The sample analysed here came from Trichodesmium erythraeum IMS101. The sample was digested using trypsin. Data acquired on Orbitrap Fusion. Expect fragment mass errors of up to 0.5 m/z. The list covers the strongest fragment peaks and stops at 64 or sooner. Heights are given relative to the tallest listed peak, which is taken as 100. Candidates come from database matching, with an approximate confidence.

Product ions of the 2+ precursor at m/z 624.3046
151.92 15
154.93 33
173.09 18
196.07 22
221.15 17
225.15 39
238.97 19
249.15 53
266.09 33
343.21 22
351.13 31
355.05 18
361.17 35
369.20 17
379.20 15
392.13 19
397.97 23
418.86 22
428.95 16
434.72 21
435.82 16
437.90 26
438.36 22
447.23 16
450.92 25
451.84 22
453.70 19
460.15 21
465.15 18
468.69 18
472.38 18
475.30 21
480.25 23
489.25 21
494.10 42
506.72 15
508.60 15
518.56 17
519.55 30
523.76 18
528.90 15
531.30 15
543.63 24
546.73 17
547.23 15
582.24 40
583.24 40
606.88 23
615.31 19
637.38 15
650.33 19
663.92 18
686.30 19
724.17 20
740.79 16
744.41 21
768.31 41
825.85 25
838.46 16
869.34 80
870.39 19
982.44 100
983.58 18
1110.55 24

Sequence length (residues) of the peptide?
It contains 12 residues.

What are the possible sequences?
  HQITADGSSGFK (very strong)

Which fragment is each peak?
y6 at 582.24, y8 at 768.31, y9 at 869.34, y10 at 982.44, y11 at 1110.55, b2 at 266.09, b3 at 379.20, b4 at 480.25, b2-NH3 at 249.15, b3-H2O at 361.17, y3 or a3 at 351.13, precursor-H2O^2 at 615.31, y9 iso1 at 870.39, y10 iso1 at 983.58

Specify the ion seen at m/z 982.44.
m/z 982.44 is due to y10, that is, the last 10 residues (ITADGSSGFK), charge 1+.

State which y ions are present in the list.
y6, y8, y9, y10 and y11.

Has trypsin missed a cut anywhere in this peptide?
No.